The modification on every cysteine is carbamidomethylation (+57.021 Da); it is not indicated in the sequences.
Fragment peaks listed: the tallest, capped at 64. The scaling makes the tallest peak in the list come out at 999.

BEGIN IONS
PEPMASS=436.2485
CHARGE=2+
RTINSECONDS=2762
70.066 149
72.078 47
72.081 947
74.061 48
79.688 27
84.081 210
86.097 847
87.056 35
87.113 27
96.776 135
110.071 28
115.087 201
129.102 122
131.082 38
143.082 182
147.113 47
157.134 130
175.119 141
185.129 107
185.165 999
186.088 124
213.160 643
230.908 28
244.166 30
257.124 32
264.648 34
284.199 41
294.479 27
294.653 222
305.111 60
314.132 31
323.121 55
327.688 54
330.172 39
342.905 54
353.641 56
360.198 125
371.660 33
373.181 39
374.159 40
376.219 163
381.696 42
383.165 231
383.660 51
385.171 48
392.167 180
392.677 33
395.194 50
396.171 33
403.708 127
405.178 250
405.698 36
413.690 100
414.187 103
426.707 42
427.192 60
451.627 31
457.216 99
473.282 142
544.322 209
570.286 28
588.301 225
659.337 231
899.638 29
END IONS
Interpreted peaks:
147.113: y1+
376.219: y4+
588.301: y6+
294.653: y6++
659.337: y7+
330.172: y7++
213.160: b2+
284.199: b3+
129.102: y1-H2O+
570.286: y6-H2O+
185.165: a2+
157.134: int(LA-CO)
185.129: int(LA)
385.171: int(APDT)
70.066: imm P
72.081: imm V
74.061: imm T
84.081: imm K-NH3
86.097: imm L/I
Match: VLAPDTAGK
Confidence: 0.95
Modifications: none
Elemental formula: C38H66N10O13
Explained intensity: 60%
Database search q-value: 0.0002
Protein match: Lipoprotein NlpE (nlpE, P40710)
Measured neutral mass: 870.482 Da
Stretches of unproven order: V1-L2, P4-D5, T6-G8

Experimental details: The study covers Escherichia coli and Bacillus subtilis subsp. subtilis 6051-HGW. Recorded for this sample: strain: K12; material: cells; medium: M9 minimal medium with glucose; treatment: glucose-2-13C labeling; dose: 0% 13C2 glucose (natural abundance). Digested with trypsin. MS/MS on Q Exactive Plus, fragmentation by HCD.